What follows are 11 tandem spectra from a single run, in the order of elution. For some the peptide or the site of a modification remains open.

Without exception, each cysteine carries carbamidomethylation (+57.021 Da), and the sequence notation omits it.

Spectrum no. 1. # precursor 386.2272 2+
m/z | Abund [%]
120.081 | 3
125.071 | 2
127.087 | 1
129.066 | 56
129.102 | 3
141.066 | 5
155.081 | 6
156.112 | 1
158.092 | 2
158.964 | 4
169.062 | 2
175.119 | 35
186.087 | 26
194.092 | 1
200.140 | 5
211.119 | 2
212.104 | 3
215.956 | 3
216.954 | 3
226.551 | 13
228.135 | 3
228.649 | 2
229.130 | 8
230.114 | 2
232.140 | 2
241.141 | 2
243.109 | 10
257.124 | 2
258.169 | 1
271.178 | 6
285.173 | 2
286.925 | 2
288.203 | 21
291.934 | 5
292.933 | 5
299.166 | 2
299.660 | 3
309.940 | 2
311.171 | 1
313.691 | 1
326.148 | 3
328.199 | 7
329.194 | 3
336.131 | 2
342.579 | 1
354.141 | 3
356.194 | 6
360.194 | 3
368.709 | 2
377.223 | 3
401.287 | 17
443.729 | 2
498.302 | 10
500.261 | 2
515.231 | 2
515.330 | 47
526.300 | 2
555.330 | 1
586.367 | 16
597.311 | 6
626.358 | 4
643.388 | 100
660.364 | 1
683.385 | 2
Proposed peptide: GAGANILR
Match probability: 0.45
Other candidates: GAGANIIR (0.45)
Precursor neutral mass: 770.440 Da
Peak annotations under the best match: 129.066: b2, 158.092: a3, 175.119: y1, 186.087: b3, 200.140: internal NI-CO, 228.135: internal NI, 229.130: a4, 243.109: internal GAN, 257.124: b4, 258.169: y4++, 271.178: y2-NH3, 285.173: y5-NH3++, 288.203: y2, 354.141: b5-NH3, 356.194: internal GANI, 377.223: prec-H2O++, 401.287: y3, 498.302: y4-NH3, 515.330: y4, 586.367: y5, 626.358: y6-NH3, 643.388: y6

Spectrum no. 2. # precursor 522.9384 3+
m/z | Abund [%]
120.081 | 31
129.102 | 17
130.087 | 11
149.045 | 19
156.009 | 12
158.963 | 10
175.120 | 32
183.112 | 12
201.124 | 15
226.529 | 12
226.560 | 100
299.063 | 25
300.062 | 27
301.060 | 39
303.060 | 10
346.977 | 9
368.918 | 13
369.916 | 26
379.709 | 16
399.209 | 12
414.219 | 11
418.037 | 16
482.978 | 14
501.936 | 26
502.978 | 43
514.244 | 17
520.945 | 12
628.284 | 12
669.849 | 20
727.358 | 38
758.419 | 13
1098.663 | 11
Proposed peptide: IDALRQELNDSHR
Match probability: 0.95
Modifications: none; Elemental formula: C64H107N23O23; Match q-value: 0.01; Protein: Phospholipase (FOMPIDRAFT_1053909, S8DX76); Location: 47-59; Precursor neutral mass: 1565.793 Da
Peak annotations: 175.120: y1, 201.124: a2, 399.209: y3, 514.244: y4, 628.284: y5, 669.849: y11++, 727.358: y12++

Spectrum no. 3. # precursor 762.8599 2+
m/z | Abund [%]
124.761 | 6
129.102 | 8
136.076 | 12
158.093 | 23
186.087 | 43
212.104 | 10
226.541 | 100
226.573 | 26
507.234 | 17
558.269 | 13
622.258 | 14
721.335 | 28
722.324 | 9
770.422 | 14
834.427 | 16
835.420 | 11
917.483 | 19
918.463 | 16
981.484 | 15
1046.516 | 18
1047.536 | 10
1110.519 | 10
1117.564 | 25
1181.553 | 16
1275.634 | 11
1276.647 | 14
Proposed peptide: NAGTAEFLVDQM(ox)GR
Match probability: 0.99
Modifications: oxidation on M12; Elemental formula: C63H101N19O23S; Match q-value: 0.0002; Precursor neutral mass: 1523.705 Da
Peak annotations: 158.093: a2, 186.087: b2, 507.234: y4, 622.258: y5, 721.335: y6, 834.427: y7, 917.483: y8-CH4SO, 981.484: y8, 1110.519: y9, 1117.564: y10-CH4SO, 1181.553: y10, 1275.634: y12-CH4SO, 1276.647: y12-CH4SO 13C

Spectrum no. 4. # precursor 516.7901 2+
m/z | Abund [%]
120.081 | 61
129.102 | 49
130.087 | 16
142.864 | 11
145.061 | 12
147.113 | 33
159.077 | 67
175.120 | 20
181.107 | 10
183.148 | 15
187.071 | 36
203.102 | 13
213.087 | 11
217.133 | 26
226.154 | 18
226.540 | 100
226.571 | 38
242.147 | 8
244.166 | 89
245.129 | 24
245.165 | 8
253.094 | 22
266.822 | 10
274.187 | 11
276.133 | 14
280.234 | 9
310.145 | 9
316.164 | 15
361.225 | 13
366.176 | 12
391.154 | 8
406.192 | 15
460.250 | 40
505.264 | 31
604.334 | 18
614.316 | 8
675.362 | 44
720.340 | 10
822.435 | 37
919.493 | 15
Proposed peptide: IPFAVVGSDK
Match probability: 0.99
Modifications: none; Elemental formula: C48H77N11O14; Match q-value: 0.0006; Protein: Septin-type G domain-containing protein (FOMPIDRAFT_1022136, S8FS06); Location: 266-275; Precursor neutral mass: 1031.566 Da
Peak annotations: 120.081: imm F, 129.102: y1-H2O, 130.087: y1-NH3, 147.113: y1, 183.148: a2, 316.164: internal PFA, 406.192: y4, 460.250: y9++, 505.264: y5, 604.334: y6, 675.362: y7, 822.435: y8, 919.493: y9

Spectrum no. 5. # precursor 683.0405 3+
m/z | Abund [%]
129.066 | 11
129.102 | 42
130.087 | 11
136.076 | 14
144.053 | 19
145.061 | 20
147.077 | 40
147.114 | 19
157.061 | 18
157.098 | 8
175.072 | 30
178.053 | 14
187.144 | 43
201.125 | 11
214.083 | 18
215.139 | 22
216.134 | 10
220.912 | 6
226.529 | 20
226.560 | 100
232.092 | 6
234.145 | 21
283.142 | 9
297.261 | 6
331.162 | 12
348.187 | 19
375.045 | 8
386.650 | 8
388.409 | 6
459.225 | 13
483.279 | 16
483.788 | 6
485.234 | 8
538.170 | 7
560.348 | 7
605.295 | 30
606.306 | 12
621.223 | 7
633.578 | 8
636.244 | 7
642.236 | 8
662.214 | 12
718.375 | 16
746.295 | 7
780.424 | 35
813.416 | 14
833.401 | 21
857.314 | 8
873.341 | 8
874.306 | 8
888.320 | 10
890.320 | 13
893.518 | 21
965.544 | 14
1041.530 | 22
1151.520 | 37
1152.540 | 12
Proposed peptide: GVINKGDEVEIIGYGDKLK
Match probability: 0.90
Modifications: none; Elemental formula: C91H151N23O30; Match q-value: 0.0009; Protein: Elongation factor Tu (FOMPIDRAFT_1022100, S8G0Q5); Location: 298-316; Precursor neutral mass: 2046.100 Da
Peak annotations: 129.102: a2, 130.087: y1-NH3, 136.076: imm Y, 147.114: y1, 157.098: b2, 560.348: y5, 780.424: y7, 813.416: b8, 893.518: y8, 1041.530: b10

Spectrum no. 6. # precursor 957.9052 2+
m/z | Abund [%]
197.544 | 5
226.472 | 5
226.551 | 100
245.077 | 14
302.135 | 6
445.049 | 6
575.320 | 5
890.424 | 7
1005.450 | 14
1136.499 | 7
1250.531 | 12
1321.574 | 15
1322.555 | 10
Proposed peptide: SVDEYANMDAEDESLAR
Match probability: 0.90
Modifications: none; Elemental formula: C77H119N21O34S; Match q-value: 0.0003; Protein: Rho GDP-dissociation inhibitor (FOMPIDRAFT_1022692, S8EHP0); Location: 24-40; Precursor neutral mass: 1913.796 Da
Peak annotations: 302.135: b3, 575.320: y5, 890.424: y8, 1005.450: y9, 1136.499: y10, 1250.531: y11, 1321.574: y12

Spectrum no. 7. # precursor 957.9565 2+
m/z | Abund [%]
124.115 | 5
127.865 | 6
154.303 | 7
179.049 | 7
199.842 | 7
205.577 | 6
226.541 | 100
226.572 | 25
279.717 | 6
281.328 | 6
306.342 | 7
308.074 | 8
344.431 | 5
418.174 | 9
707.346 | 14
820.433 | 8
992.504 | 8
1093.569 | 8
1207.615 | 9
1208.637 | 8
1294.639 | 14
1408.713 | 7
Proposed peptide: SLCM(ox)LSNTTAISTAWSR
Match probability: 0.90
Modifications: oxidation on M4; Elemental formula: C79H131N23O28S2; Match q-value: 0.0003; Precursor neutral mass: 1913.898 Da
Peak annotations: 707.346: y6, 820.433: y7, 992.504: y9, 1093.569: y10, 1207.615: y11, 1294.639: y12

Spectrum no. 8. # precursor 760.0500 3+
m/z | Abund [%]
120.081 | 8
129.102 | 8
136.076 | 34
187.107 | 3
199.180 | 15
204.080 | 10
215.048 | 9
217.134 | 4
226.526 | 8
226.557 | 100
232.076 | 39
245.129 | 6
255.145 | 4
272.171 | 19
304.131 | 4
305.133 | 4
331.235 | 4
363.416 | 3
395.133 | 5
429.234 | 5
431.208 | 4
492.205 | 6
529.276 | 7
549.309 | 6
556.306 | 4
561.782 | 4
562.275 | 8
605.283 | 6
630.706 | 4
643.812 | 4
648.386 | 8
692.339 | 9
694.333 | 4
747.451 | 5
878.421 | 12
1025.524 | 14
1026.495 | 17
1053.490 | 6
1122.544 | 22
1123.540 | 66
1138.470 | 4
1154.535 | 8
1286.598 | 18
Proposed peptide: GAHGIIVVYDVTDNDTFTNVK
Match probability: 0.90
Modifications: none; Elemental formula: C101H156N26O34; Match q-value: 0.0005; Precursor neutral mass: 2277.128 Da
Peak annotations: 120.081: imm F, 129.102: y1-H2O, 136.076: imm Y, 305.133: b4-H2O, 549.309: b6, 648.386: b7, 747.451: b8, 1025.524: b10, 1053.490: y9, 1154.535: y10
Likely also present: ACYPFWYQEPR/2 at m/z 758.84, with 232.076: b2, 272.171: y2, 529.276: y4, 692.339: y5, 878.421: y6, 1122.544: y8

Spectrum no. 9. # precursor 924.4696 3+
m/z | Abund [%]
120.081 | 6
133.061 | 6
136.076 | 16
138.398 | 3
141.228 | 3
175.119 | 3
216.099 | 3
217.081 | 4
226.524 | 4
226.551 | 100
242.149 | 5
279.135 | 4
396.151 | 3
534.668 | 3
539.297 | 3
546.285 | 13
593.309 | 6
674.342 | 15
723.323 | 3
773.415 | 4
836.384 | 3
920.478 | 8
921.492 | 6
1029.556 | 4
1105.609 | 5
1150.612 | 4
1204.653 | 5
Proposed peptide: IQTQVFQALYTTDENVFVGAPTGSGK
Match probability: 0.60
Precursor neutral mass: 2770.387 Da
Peak annotations: 120.081: imm F, 136.076: imm Y, 242.149: b2, 546.285: y6, 674.342: y8, 773.415: y9, 920.478: y10, 1029.556: b9

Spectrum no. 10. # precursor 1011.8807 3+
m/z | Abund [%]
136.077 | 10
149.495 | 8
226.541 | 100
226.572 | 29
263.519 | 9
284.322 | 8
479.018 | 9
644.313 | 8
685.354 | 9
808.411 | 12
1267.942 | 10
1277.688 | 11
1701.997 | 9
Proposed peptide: VAELAVQNFITNDKVNVTGLVLAGSADFK
Match probability: 0.60
Precursor neutral mass: 3032.620 Da
Peak annotations: 808.411: y8, 1277.688: y13

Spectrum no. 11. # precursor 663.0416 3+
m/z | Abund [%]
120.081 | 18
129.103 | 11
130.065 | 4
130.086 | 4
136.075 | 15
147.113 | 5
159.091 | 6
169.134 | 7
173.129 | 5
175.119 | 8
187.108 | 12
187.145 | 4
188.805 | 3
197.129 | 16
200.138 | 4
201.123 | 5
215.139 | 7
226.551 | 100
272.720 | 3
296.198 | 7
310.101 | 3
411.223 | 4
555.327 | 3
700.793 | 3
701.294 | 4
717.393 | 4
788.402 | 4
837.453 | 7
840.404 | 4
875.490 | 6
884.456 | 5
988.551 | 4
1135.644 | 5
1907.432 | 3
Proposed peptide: LTVPVVDQFIADLKDSVK
Match probability: 0.90
Modifications: none; Elemental formula: C91H151N21O28; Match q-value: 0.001; Protein: sphinganine-1-phosphate aldolase (FOMPIDRAFT_1113557, S8EHW3); Location: 492-509; Precursor neutral mass: 1986.103 Da
Peak annotations: 120.081: imm F, 129.103: y1-H2O, 130.086: y1-NH3, 147.113: y1, 187.145: a2, 197.129: b2-H2O, 215.139: b2, 296.198: b3-H2O, 411.223: internal PVVD, 837.453: y15++, 875.490: y8, 988.551: y9, 1135.644: y10

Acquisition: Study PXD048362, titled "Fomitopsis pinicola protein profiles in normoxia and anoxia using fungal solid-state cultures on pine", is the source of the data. Organism of origin: Fomitopsis pinicola. The protease used was trypsin. The measurements were made on Orbitrap Exploris 480.